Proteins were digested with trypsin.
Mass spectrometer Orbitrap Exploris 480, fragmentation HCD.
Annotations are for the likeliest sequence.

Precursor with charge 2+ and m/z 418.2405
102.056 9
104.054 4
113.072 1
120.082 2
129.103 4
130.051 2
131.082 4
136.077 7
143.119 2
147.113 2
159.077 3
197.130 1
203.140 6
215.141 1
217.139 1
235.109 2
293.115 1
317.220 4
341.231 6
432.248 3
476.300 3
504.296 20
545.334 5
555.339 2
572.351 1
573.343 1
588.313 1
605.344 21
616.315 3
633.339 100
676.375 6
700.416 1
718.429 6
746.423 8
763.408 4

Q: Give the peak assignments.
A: 203.140 is y2; 341.231 is b3; 504.296 is b4; 633.339 is b5; 746.423 is b6; 616.315 is b5-NH3; 476.300 is a4; 605.344 is a5; 718.429 is a6; 235.109 is internal-AY; 293.115 is internal-YE; 102.056 is imm. E; 136.077 is imm. Y

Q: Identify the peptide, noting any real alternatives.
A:
  RLAYEIA [90%]

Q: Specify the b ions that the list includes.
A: b3, b4, b5 and b6.

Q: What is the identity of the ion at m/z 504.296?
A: That's b4 at m/z 504.296, in other words the first 4 residues (RLAY), charge 1+.